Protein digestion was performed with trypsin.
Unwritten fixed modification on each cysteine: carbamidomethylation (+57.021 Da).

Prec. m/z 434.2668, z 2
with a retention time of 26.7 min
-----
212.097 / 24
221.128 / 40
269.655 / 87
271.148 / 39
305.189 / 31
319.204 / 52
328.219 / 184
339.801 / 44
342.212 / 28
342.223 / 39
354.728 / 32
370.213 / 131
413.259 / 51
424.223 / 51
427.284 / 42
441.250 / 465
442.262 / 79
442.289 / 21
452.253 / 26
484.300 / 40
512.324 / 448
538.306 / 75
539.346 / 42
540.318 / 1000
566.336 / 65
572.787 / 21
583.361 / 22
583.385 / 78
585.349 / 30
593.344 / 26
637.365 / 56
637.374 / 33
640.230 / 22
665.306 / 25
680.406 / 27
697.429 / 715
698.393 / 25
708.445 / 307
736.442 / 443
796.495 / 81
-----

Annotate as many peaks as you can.
y3 +PVL (328.22), y4 +V (427.28), y5 +R (583.39), y6 +N (697.43), y7 +V (796.50), b4 (441.25), b4^2+ (221.13), b5 +V (540.32), b6 +P (637.37), b7 +V (736.44), y6-17 (680.41), b4-17 (424.22), a4 (413.26), a5 (512.32), a7 (708.45), int. NR (271.15), int. VNR (370.21)

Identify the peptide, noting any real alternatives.
AVNRVPVL
Match probability: 0.90
Runners-up: none